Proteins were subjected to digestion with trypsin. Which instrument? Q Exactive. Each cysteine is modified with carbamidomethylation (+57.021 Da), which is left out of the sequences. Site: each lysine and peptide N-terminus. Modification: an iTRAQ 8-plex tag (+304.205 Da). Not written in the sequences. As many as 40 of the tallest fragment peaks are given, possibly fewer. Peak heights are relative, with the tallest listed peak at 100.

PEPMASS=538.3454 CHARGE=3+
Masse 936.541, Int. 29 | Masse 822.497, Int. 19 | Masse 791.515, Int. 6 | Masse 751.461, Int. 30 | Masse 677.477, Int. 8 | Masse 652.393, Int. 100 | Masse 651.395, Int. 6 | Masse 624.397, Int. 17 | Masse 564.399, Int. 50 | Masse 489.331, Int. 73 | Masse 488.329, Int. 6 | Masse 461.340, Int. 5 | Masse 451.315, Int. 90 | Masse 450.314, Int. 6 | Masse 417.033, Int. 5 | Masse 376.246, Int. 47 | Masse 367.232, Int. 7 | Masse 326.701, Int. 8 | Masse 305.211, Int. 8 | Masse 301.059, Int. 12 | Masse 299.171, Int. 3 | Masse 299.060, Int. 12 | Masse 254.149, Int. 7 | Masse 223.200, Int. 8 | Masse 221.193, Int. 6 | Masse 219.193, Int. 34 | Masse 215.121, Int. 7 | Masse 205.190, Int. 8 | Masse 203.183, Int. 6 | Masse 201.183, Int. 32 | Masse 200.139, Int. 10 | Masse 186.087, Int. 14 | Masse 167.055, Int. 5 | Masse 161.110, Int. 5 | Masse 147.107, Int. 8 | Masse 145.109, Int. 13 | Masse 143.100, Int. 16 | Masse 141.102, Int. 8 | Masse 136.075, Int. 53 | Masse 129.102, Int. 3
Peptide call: ALYVANLIK, very strong, 99%
Modified residues: only the fixed ones | Explained intensity: 69% | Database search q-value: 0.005 | Specificity: one end was not made by the enzyme
Fragment assignments:
ion	m/z
y1 +K	451.315
y2 +I	564.399
y3 +L	677.477
b1 +A	376.246
b2 +L	489.331
b3 +Y	652.393
b4 +V	751.461
b5 +A	822.497
b6 +N	936.541
a2	461.340
a3	624.397
int. AN	186.087
int. ANL	299.171
imm(Y)	136.075
tag ion	305.211